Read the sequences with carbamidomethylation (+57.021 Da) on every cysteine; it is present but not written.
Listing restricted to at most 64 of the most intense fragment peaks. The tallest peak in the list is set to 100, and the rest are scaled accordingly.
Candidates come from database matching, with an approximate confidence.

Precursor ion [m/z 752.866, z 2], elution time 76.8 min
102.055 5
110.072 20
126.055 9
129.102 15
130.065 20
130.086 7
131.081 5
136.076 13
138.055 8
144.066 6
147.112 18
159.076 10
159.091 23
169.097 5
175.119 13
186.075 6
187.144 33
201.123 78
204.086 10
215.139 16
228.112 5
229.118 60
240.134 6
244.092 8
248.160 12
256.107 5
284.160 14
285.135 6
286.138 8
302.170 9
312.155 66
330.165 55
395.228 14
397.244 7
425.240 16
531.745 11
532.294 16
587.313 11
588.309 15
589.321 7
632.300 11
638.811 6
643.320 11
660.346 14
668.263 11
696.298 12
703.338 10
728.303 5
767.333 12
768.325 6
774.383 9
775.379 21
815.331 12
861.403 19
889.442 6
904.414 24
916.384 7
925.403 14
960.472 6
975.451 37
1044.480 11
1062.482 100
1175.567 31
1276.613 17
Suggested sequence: DLTLSAEDQHFTK
Probability correct: 99%
Explained intensity: 68%
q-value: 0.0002
Protein match: Uncharacterized protein (110678777, A0A6I8U4P4)
Species: Aedes aegypti
Matched peaks:
147.112  y1
248.160  y2
395.228  y3
660.346  y5
775.379  y6
904.414  y7
975.451  y8
1062.482  y9
531.745  y9++
1175.567  y10
1276.613  y11
638.811  y11++
229.118  b2
330.165  b3
129.102  y1-H2O
130.086  y1-NH3
643.320  y5-NH3
1044.480  y9-H2O
312.155  b3-H2O
425.240  b4-H2O
201.123  a2
302.170  a3
131.081  int(SA-CO)
159.076  int(SA)
187.144  int(LT-CO)
215.139  int(LT)
244.092  int(DQ)
285.135  int(HF)
102.055  E immonium
110.072  H immonium

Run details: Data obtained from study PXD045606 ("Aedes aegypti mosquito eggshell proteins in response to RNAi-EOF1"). The sample derives from Aedes aegypti aegypti. Recorded for this sample: material: eggshell from mature ovarian follicles; extract: 6 M guanidine hydrochloride extraction, gel band; time: 4 days after blood meal. Digested with trypsin. The instrument in this experiment was Q Exactive Plus.